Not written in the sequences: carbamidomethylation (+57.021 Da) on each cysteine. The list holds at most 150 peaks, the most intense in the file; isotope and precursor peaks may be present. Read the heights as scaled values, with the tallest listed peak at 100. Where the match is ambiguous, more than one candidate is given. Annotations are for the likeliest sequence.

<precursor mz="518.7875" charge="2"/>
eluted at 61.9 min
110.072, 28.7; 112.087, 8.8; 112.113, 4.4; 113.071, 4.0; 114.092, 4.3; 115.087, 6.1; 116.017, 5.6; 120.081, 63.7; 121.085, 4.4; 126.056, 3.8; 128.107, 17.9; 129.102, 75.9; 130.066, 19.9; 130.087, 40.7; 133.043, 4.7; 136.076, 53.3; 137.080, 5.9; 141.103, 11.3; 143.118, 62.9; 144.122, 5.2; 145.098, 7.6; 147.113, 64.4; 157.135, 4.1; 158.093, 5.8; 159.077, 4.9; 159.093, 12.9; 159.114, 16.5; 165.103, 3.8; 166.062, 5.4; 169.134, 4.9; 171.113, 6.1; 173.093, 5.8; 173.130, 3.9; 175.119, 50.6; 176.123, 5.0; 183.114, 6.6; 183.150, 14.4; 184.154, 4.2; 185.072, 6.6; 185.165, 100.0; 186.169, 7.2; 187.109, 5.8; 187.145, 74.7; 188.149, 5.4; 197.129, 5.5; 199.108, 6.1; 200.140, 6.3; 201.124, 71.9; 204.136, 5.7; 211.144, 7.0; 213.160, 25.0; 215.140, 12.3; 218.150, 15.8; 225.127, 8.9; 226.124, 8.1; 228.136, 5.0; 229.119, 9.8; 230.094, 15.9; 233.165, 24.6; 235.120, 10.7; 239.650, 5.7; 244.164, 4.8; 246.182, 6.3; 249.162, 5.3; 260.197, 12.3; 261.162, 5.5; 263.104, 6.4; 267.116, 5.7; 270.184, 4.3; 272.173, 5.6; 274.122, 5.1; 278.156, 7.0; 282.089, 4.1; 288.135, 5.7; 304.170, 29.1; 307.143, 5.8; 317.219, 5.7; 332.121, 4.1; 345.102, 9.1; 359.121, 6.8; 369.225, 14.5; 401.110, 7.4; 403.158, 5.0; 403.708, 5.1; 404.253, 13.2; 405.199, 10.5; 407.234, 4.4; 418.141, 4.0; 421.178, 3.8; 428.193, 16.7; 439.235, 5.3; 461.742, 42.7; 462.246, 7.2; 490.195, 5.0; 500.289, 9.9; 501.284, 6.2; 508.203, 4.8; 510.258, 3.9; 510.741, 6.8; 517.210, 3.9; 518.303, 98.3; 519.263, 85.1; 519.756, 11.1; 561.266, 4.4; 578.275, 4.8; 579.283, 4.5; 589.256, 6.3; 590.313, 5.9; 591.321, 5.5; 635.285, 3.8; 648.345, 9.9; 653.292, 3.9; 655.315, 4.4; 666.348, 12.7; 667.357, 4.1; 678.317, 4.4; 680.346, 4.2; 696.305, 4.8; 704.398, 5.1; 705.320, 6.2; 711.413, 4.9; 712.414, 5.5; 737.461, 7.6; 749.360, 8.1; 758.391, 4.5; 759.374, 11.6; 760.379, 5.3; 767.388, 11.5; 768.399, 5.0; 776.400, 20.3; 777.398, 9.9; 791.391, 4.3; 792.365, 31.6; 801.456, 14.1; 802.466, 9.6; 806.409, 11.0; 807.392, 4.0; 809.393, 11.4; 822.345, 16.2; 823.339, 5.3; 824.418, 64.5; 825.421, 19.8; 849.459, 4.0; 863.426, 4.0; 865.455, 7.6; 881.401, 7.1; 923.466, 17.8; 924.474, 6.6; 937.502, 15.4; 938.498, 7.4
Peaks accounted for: 120.08 = immonium F, 121.09 = immonium F isotope, 129.10 = y1-H2O, 130.09 = y1-NH3, 147.11 = y1, 185.17 = a2, 186.17 = a2 isotope, 200.14 = y2-H2O, 201.12 = y2-NH3, 213.16 = b2, 218.15 = y2, 270.18 = b3, 317.22 = y3, 403.71 = y8-H2O 2+, 404.25 = y4, 500.29 = b5-H2O, 666.35 = y6, 667.36 = y6 isotope, 806.41 = y8-H2O, 807.39 = y8-NH3, 824.42 = y8, 825.42 = y8 isotope, 937.50 = y9, 938.50 = y9 isotope
Call: VLGTFDSVAK, 0.99
Calculated monoisotopic mass: 1035.5601 Da | Error: +0.4 ppm | Intensity explained: 32% | Bonds covered: 8 of 9 | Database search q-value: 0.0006 | Source protein: Signal recognition particle receptor alpha subunit (778512, Q0N2R5) | Location: 347-356 | Order taken from the database: F5-D6

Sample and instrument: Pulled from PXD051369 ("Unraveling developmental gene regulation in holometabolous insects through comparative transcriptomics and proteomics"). Organism(s): Bombyx mori. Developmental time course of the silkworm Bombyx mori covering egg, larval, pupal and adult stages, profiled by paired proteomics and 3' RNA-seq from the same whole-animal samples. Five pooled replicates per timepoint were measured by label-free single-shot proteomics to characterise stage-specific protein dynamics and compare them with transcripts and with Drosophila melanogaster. Conditions of this sample: material: whole animal; time: pupa, day 3 post-pupation; stage: pupa. Enzyme: trypsin. Precursors were fragmented using HCD; instrument: Orbitrap Exploris 480.